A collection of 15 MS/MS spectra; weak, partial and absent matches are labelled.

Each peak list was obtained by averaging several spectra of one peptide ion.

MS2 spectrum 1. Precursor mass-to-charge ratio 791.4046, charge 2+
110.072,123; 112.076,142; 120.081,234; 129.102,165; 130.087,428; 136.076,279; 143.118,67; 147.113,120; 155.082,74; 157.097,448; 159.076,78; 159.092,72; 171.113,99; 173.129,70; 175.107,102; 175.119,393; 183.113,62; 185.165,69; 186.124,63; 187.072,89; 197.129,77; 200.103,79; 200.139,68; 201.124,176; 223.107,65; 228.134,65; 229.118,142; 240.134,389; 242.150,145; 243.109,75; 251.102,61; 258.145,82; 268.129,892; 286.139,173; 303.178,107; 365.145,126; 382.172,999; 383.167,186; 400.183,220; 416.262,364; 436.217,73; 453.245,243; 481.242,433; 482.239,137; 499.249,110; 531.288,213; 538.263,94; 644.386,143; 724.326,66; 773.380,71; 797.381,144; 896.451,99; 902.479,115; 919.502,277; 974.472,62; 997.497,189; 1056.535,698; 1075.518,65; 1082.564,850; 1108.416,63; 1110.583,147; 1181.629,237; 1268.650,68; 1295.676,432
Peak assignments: 175.119 y1 | 303.178 y2 | 416.262 y3 | 531.288 y4 | 919.502 y7 | 1082.564 y8 | 1181.629 y9 | 1295.676 y10 | 159.076 b1 | 902.479 y7-NH3 | 383.167 b3-H2O | 482.239 b4-H2O | 538.263 internal VYQF | 120.081 imm. F | 136.076 imm. Y
ID: (pam)-SQNVYQFIDLQR (0.99)

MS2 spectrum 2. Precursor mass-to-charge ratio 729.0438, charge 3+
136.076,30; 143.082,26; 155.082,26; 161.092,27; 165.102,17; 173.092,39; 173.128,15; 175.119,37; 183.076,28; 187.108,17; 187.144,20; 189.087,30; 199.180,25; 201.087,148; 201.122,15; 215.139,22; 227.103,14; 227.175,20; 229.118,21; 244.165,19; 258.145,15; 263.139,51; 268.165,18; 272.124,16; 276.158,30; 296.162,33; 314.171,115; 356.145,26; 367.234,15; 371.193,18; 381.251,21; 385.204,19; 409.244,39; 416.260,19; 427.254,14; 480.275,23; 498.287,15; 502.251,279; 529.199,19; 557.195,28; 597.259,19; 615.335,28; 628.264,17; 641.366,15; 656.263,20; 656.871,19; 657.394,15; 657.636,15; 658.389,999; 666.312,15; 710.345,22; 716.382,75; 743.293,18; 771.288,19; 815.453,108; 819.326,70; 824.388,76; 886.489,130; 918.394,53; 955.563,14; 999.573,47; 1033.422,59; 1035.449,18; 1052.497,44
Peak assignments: 276.158 y2 | 502.251 y4 | 615.335 y5 | 716.382 y6 | 815.453 y7 | 886.489 y8 | 999.573 y9 | 656.871 y12²⁺ | 258.145 y2-H2O | 296.162 internal EAL-H2O | 314.171 internal EAL | 356.145 internal PEE | 427.254 internal EALL
ID: C(cam)ELGEQREALLAVTIPEEK (0.90)

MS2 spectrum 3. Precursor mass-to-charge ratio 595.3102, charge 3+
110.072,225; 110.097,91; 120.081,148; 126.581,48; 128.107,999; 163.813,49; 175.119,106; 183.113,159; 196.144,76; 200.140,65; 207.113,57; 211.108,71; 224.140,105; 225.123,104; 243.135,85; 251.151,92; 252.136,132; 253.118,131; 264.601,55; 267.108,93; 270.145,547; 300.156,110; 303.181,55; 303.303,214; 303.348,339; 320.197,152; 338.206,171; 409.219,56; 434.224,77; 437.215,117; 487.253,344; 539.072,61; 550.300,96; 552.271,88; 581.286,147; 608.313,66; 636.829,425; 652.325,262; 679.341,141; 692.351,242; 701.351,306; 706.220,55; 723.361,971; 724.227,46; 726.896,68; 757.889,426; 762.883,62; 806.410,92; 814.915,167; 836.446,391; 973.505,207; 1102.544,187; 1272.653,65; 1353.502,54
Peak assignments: 175.119 y1 | 303.181 y2 | 581.286 y4 | 652.325 y5 | 723.361 y6 | 836.446 y7 | 973.505 y8 | 487.253 y8²⁺ | 1102.544 y9 | 608.313 y10²⁺ | 1272.653 y11 | 636.829 y11²⁺ | 701.351 y12²⁺ | 757.889 y13²⁺ | 814.915 y14²⁺ | 270.145 b2 | 692.351 y12-H2O²⁺ | 252.136 b2-H2O | 253.118 b2-NH3 | 552.271 b5-NH3 | 128.107 a1 | 225.123 internal LE-H2O | 243.135 internal LE | 251.151 internal HI | 267.108 internal EH | 300.156 internal LEG | 437.215 internal GLEH | 110.072 imm. H | 120.081 imm. F
ID: (ac)-LNLEGLEHIAAFMQR (0.99)

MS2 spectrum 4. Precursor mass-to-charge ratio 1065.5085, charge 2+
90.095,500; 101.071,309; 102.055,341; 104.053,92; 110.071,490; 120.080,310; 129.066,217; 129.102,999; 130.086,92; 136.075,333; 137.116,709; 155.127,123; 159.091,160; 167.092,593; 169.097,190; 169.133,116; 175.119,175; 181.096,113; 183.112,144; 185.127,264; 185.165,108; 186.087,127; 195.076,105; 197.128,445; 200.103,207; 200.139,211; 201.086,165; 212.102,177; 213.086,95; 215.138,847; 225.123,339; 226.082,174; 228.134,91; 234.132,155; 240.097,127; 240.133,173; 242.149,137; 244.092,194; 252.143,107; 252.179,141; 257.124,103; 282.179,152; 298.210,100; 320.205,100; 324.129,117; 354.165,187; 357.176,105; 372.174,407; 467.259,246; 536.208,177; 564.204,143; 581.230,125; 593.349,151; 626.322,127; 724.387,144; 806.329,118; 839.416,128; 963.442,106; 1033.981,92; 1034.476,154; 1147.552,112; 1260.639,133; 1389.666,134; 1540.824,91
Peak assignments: 581.230 b4 | 240.097 b2-H2O | 564.204 b4-NH3 | 806.329 b6-NH3 | 101.071 a1 | 102.055 imm. E | 110.071 imm. H | 136.075 imm. Y
ID: QEEH(cam)IELIASENYTSPR(cam) (0.45) or QEE(cam)HIELIASENYTSPR(cam) (0.10) or none of these (0.45)

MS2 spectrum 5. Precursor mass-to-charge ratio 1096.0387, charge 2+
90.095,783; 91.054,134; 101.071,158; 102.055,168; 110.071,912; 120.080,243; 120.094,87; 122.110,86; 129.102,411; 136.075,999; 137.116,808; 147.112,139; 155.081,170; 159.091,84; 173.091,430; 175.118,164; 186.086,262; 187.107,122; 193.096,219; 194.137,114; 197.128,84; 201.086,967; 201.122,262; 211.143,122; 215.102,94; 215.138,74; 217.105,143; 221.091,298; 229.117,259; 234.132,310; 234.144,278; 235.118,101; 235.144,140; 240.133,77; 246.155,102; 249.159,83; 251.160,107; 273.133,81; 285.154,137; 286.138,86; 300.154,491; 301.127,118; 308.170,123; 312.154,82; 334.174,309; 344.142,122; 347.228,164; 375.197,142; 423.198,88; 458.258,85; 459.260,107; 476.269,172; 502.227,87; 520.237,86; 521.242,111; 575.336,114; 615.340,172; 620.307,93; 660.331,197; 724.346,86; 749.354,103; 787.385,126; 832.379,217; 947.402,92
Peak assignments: 947.402 y18²⁺ | 724.346 b15²⁺ | 575.336 b6-H2O | 101.071 imm. Q | 110.071 imm. H | 159.091 imm. W
ID: LAIAHSADQQALNGGQMGWGR(+10) (0.60) or none of these (0.40)

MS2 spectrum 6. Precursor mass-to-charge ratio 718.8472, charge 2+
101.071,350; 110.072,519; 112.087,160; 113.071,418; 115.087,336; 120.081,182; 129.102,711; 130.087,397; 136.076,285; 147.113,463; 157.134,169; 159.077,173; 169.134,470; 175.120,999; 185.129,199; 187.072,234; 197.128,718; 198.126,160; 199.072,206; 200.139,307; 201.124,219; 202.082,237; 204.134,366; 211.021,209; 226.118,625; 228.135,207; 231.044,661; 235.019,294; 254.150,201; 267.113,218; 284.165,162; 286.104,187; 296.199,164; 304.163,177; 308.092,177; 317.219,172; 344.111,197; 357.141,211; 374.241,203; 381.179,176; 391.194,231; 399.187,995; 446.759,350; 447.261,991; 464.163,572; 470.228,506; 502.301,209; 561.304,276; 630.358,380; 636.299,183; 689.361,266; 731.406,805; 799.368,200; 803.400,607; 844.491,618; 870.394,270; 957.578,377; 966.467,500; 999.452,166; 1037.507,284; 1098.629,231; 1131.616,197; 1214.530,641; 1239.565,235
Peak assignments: 147.113 y1 | 204.134 y2 | 317.219 y3 | 374.241 y4 | 502.301 y6 | 630.358 y8 | 731.406 y9 | 844.491 y10 | 957.578 y11 | 129.102 y1-H2O | 130.087 y1-NH3
ID: C(gsh)AIITGAGAGIGK (0.99)

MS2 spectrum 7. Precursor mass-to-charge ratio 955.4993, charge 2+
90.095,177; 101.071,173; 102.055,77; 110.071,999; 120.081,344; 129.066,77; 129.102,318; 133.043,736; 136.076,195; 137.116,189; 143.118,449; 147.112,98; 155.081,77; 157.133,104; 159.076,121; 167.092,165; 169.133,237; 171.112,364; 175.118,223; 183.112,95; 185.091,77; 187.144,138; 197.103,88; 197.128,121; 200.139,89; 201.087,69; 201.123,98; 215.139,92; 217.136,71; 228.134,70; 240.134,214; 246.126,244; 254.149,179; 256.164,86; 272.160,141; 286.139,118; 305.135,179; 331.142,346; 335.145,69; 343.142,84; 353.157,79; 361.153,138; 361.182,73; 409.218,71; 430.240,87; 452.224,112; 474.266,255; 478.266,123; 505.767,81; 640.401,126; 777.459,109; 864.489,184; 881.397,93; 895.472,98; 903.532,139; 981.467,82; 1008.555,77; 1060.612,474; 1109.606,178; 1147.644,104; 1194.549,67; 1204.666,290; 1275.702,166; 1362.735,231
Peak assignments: 171.112 b2 | 331.142 b3 | 981.467 b10-H2O | 143.118 a2 | 110.071 imm. H | 133.043 imm. C(cam)
ID: GIC(cam)LS(cam)AGSPVSHSALIAR(cam) (0.55) or QGEFQYPIYRMPPKR (0.10) or none of these (0.35)

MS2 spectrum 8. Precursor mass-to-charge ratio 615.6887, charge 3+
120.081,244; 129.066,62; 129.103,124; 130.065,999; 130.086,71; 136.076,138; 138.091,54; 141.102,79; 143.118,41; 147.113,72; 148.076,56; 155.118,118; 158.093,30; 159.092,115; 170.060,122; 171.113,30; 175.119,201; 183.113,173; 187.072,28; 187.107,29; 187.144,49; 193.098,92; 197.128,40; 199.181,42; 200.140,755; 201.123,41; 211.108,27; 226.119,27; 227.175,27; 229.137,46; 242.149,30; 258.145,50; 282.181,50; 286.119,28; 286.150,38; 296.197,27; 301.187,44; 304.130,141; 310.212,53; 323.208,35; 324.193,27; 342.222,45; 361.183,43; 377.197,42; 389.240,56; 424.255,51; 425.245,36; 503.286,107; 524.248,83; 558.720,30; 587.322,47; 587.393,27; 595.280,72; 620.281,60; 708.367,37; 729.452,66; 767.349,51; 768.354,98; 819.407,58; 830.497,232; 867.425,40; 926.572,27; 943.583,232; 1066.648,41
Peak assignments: 147.113 y1 | 389.240 y3 | 503.286 y4 | 729.452 y6 | 830.497 y7 | 943.583 y8 | 129.103 y1-H2O | 130.086 y1-NH3 | 258.145 y2-H2O
ID: M(ox)SQALKNLLTLLNLEK (0.90)

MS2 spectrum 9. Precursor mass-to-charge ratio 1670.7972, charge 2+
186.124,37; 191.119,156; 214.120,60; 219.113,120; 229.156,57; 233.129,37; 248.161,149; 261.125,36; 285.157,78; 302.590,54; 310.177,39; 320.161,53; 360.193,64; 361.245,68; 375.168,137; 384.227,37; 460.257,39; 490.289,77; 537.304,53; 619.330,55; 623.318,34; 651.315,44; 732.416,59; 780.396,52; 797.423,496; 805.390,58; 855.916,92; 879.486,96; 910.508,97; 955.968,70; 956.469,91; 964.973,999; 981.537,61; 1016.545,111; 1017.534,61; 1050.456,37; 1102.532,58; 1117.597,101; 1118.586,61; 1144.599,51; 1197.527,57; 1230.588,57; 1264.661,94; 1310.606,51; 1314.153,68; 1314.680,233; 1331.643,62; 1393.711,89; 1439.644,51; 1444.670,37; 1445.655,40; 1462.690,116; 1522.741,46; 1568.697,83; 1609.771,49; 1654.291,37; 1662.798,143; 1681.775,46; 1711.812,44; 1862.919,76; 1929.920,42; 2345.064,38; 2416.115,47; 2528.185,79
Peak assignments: 310.177 y2 | 537.304 y4 | 797.423 y6 | 910.508 y7 | 981.537 y8 | 1144.599 y9 | 1862.919 y15 | 214.120 b2 | 285.157 b3 | 384.227 b4 | 1102.532 b10 | 1230.588 b11 | 1331.643 b12 | 780.396 y6-NH3 | 186.124 a2 | 320.161 internal TAF | 375.168 internal PYN | 651.315 internal PYNLY
ID: NVAVFDTAFHQTM(ox)PEESYLYALPYNLYK (0.80) or NVAVFDTAFHQTMP(ox)EESYLYALPYNLYK (0.10)

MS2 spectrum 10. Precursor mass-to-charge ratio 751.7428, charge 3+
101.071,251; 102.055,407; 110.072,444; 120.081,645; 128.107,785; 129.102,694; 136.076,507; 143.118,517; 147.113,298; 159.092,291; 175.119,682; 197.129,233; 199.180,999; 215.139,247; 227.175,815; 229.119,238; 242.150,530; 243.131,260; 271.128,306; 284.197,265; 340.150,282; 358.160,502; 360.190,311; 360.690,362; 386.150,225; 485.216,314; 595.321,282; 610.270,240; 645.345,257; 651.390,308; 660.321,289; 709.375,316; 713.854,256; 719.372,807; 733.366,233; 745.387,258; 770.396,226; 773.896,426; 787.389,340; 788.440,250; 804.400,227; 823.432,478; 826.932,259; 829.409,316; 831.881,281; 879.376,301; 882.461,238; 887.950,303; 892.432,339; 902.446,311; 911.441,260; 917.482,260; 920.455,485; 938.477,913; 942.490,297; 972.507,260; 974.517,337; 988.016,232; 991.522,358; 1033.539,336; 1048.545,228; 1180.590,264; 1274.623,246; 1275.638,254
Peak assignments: 175.119 y1 | 788.440 y6 | 974.517 y7 | 1275.638 y10 | 651.390 b7 | 102.055 imm. E | 110.072 imm. H | 136.076 imm. Y | 159.092 imm. W
ID: GRPAVGLVVETEAWHYLSLR (0.90)

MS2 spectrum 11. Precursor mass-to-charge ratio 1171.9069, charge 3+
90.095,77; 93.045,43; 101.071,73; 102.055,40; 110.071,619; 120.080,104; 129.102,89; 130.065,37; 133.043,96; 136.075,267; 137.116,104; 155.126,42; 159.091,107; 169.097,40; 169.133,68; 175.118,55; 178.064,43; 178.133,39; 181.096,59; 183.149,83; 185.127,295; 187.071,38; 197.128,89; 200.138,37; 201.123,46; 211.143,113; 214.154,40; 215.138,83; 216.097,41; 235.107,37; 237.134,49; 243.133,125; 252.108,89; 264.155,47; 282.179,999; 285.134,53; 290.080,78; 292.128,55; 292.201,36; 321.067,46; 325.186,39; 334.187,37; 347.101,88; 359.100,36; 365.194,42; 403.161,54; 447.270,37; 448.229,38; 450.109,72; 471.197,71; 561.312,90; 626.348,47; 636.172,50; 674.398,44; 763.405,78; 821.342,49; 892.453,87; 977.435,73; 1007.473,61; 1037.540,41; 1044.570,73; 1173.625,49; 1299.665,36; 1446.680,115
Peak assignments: 185.127 y1 | 626.348 y5 | 763.405 y6 | 892.453 y7 | 1007.473 y8 | 1446.680 y12 | 211.143 b2 | 447.270 b4 | 561.312 b5 | 674.398 b6 | 1037.540 b9 | 1299.665 b11 | 292.201 b3-H2O | 183.149 a2 | 282.179 internal APL | 325.186 internal PLN | 334.187 internal PVH | 365.194 internal HNI | 448.229 internal PVHN | 471.197 internal HFAD | 101.071 imm. Q | 102.055 imm. E | 110.071 imm. H | 120.080 imm. F | 136.075 imm. Y
ID: LPVHNIYAEYVHFADLNAPLNDDEHAQLER(+10) (0.90)

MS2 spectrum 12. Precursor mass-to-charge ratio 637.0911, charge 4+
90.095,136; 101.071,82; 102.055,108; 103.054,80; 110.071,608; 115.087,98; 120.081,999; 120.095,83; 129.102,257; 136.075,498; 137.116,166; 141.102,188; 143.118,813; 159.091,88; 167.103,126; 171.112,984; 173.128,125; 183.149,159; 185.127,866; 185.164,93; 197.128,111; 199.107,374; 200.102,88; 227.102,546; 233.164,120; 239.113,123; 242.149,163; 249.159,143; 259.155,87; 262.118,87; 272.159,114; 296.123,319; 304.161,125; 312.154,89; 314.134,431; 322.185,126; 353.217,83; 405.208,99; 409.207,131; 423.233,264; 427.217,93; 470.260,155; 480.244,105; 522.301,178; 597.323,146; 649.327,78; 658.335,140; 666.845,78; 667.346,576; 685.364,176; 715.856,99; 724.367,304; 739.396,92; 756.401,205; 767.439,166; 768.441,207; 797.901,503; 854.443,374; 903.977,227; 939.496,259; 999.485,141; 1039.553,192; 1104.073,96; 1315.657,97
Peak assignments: 185.127 y1 | 322.185 y2 | 423.233 y3 | 522.301 y4 | 685.364 y5 | 756.401 y6 | 999.485 y8 | 667.346 y11²⁺ | 724.367 y12²⁺ | 797.901 y13²⁺ | 854.443 y14²⁺ | 903.977 y15²⁺ | 939.496 y16²⁺ | 1039.553 y18²⁺ | 1104.073 y19²⁺ | 171.112 b2 | 242.149 b3 | 739.396 b8 | 658.335 y11-H2O²⁺ | 715.856 y12-NH3²⁺ | 143.118 a2 | 199.107 internal PE-CO | 227.102 internal PE | 239.113 internal TH | 262.118 internal FN | 272.159 internal SLA | 296.123 internal PES-H2O | 314.134 internal PES | 427.217 internal PESL | 597.323 internal PESLAV | 649.327 internal PAR(+10)NEA | 102.055 imm. E | 110.071 imm. H | 120.081 imm. F | 136.075 imm. Y
ID: VAAPESLAVLFNPAR(+10)NEAYVTHR(+10) (0.99)

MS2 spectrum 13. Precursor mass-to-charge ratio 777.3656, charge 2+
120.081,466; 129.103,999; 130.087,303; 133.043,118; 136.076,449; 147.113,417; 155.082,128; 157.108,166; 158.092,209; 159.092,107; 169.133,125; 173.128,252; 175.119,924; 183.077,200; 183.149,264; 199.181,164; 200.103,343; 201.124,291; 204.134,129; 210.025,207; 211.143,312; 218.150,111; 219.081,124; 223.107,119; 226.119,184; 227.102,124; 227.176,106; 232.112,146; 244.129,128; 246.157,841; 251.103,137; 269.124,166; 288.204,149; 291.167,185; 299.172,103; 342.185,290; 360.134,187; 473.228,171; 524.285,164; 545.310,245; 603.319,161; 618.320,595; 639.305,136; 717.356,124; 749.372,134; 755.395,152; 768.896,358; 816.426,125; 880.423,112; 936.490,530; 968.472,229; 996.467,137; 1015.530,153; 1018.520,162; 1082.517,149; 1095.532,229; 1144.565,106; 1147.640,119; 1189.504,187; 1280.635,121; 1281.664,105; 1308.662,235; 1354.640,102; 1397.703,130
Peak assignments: 147.113 y1 | 204.134 y2 | 291.167 y3 | 1095.532 y9 | 1354.640 y11 | 200.103 b2 | 360.134 b3 | 129.103 y1-H2O | 130.087 y1-NH3 | 183.077 b2-NH3 | 120.081 imm. F | 133.043 imm. C(cam)
ID: AQC(cam)VFMEHFISGK (0.99)

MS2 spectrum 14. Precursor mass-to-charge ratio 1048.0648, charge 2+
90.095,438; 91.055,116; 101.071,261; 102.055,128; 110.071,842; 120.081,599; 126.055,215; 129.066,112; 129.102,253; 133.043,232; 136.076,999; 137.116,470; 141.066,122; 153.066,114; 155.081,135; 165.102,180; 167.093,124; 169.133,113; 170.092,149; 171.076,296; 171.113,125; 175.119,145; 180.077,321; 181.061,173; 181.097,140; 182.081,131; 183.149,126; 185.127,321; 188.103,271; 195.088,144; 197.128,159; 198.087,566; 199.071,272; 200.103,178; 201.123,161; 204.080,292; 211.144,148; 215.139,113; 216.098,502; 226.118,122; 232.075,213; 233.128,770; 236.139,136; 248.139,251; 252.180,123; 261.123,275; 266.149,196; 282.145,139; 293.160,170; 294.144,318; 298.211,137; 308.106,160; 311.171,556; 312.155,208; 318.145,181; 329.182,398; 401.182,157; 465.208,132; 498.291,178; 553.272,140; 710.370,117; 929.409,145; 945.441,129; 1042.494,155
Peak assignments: 185.127 y1 | 298.211 y2 | 498.291 y4 | 710.370 y6 | 101.071 imm. Q | 102.055 imm. E | 136.076 imm. Y
ID: VVSK(+8)DSLMLQLYPDAELR(+10) (0.60) or none of these (0.40)

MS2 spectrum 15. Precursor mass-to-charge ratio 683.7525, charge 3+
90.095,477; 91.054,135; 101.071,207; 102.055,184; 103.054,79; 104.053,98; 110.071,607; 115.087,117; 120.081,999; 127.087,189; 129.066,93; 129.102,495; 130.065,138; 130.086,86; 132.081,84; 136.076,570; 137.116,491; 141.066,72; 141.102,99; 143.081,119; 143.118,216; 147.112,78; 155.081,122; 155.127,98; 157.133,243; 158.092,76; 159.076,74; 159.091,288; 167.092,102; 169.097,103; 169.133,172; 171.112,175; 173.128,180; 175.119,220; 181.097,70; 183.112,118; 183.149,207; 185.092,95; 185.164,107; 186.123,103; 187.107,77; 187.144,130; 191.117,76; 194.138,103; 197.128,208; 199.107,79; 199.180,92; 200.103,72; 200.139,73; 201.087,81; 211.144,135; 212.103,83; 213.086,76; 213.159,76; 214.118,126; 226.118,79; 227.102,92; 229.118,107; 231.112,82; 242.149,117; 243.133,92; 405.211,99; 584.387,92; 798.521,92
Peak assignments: 175.119 y1 | 584.387 y5 | 798.521 y7 | 143.081 b2 | 214.118 b3 | 158.092 y1-NH3 | 115.087 a2 | 186.123 a3 | 102.055 imm. E
ID: AAALGKPLSELTVTILAKPR (0.90)

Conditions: Biological source: Escherichia coli. Fragmentation technique: HCD.